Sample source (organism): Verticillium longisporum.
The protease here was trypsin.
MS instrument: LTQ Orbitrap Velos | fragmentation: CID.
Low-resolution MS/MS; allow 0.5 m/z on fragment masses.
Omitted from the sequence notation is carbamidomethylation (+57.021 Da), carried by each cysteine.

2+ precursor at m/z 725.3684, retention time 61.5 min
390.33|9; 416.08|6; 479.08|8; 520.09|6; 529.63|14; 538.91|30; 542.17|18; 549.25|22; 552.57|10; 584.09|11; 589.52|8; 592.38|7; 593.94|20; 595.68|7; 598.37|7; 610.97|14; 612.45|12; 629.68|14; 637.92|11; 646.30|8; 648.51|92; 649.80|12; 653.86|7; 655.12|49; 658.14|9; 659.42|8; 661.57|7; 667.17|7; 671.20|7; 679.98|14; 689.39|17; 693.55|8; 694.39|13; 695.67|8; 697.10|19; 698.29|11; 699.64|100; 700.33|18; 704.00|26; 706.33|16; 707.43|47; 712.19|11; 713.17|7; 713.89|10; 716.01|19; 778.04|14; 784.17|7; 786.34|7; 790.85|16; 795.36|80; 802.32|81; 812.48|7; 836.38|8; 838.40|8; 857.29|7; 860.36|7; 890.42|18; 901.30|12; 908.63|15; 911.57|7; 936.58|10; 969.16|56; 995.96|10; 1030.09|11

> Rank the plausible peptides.
(pyro)-QDFPALFVETTAK (confidence 0.95)

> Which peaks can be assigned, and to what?
y10++ at 538.91, b5 at 542.17, y5 at 549.25, y11++ at 612.45, y6 at 648.51, b6 at 655.12, y7 at 795.36, b7 at 802.32, y8-H2O at 890.42, b8 at 901.30

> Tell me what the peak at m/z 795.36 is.
m/z 795.36 represents y7, namely the last 7 residues (FVETTAK), charge 1+.